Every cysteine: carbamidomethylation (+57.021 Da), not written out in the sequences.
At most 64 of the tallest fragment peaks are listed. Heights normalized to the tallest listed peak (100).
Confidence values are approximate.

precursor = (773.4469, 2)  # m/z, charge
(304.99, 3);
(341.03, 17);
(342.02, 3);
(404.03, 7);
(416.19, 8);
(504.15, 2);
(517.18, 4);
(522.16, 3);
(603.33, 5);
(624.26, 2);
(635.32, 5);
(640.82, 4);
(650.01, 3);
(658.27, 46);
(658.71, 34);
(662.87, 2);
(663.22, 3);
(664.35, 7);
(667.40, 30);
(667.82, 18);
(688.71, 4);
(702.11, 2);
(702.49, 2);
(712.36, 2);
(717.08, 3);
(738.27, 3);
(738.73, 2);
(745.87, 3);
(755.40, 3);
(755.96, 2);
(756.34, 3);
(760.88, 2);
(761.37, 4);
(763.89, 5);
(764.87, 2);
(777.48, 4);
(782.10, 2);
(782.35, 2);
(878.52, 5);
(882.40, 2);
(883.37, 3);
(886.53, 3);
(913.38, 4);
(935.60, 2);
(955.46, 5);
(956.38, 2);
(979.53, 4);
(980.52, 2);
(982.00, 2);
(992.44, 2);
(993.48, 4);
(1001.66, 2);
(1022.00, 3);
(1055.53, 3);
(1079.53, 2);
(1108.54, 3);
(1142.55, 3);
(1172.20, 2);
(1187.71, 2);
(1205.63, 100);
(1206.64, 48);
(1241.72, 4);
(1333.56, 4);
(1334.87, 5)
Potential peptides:
#1 LVQPETTLFIVASK [0.99]
Calculated monoisotopic mass: 1544.8814 Da | Matched intensity: 63% | Cleavages seen: 10 of 13 | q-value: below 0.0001 | Precursor neutral mass: 1544.879 Da
Annotated peaks:
(304.99, 3) (y(3));
(341.03, 17) (b(3));
(342.02, 3) (n/a);
(404.03, 7) (y(4));
(416.19, 8) (n/a);
(504.15, 2) (n/a);
(517.18, 4) (y(5));
(522.16, 3) (n/a);
(603.33, 5) (y(11)^2);
(624.26, 2) (n/a);
(635.32, 5) (n/a);
(640.82, 4) (n/a);
(650.01, 3) (n/a);
(658.27, 46) (y(12)-H2O^2);
(658.71, 34) (n/a);
(662.87, 2) (n/a);
(663.22, 3) (n/a);
(664.35, 7) (y(6));
(667.40, 30) (y(12)^2);
(667.82, 18) (n/a);
(688.71, 4) (n/a);
(702.11, 2) (n/a);
(702.49, 2) (n/a);
(712.36, 2) (n/a);
(717.08, 3) (n/a);
(738.27, 3) (n/a);
(738.73, 2) (n/a);
(745.87, 3) (n/a);
(755.40, 3) (n/a);
(755.96, 2) (n/a);
(756.34, 3) (n/a);
(760.88, 2) (n/a);
(761.37, 4) (n/a);
(763.89, 5) (n/a);
(764.87, 2) (n/a);
(777.48, 4) (y(7));
(782.10, 2) (n/a);
(782.35, 2) (n/a);
(878.52, 5) (y(8));
(882.40, 2) (b(8));
(883.37, 3) (n/a);
(886.53, 3) (n/a);
(913.38, 4) (n/a);
(935.60, 2) (n/a);
(955.46, 5) (n/a);
(956.38, 2) (n/a);
(979.53, 4) (y(9));
(980.52, 2) (y(9) isotope);
(982.00, 2) (n/a);
(992.44, 2) (n/a);
(993.48, 4) (n/a);
(1001.66, 2) (n/a);
(1022.00, 3) (n/a);
(1055.53, 3) (n/a);
(1079.53, 2) (n/a);
(1108.54, 3) (y(10));
(1142.55, 3) (b(10));
(1172.20, 2) (n/a);
(1187.71, 2) (y(11)-H2O);
(1205.63, 100) (y(11));
(1206.64, 48) (y(11) isotope);
(1241.72, 4) (b(11));
(1333.56, 4) (y(12));
(1334.87, 5) (n/a)

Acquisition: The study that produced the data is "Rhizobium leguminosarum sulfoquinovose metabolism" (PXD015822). The sample analysed here came from Rhizobium cf. leguminosarum. Experimental condition: material: whole cell lysate; treatment: sulfoquinovose. Digestion: trypsin. Fragmentation by CID; spectra measured on LTQ Orbitrap Elite. MS2 resolution: low (0.5 m/z tolerance).